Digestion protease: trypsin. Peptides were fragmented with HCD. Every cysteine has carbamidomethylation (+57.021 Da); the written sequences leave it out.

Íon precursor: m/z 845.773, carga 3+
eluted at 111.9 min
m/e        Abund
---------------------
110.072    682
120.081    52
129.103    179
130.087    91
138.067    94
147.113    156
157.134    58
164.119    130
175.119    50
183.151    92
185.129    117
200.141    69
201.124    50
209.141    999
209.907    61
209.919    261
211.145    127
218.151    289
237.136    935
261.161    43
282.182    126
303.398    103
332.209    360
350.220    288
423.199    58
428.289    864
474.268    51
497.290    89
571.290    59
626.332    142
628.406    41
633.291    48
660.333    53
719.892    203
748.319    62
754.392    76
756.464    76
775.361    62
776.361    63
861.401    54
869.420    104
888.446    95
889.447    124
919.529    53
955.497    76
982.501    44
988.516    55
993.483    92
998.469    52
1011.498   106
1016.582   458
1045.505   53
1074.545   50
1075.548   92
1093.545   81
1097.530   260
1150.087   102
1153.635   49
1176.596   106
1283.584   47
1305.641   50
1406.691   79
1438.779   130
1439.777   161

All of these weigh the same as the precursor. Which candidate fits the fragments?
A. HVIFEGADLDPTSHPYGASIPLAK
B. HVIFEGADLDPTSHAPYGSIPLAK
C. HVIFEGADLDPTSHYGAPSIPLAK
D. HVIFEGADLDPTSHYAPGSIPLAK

HVIFEGADLDPTSHPYGASIPLAK, labeled A. For the b and y ions, the match counts are 21 for A, 19 for B, 19 for C and 19 for D.

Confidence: very strong, 99%
Assignments:
147.113 y1
218.151 y2
428.289 y4
628.406 y6
756.464 y8
919.529 y9
1016.582 y10
1153.635 y11
1438.779 y14
719.892 y14++
955.497 y19++
1093.545 y21++
1150.087 y22++
237.136 b2
350.220 b3
497.290 b4
626.332 b5
754.392 b7
869.420 b8
982.501 b9
1097.530 b10
129.103 y1-H2O
130.087 y1-NH3
200.141 y2-H2O
201.124 y2-NH3
1011.498 y20-NH3++
332.209 b3-H2O
1045.505 b20-H2O++
209.141 a2
157.134 int. LA-CO
183.151 int. IP-CO
185.129 int. LA
211.145 int. IP
261.161 int. IF
282.182 int. PLA
423.199 int. PTSH
110.072 imm H
120.081 imm F
1439.777 y14 isotope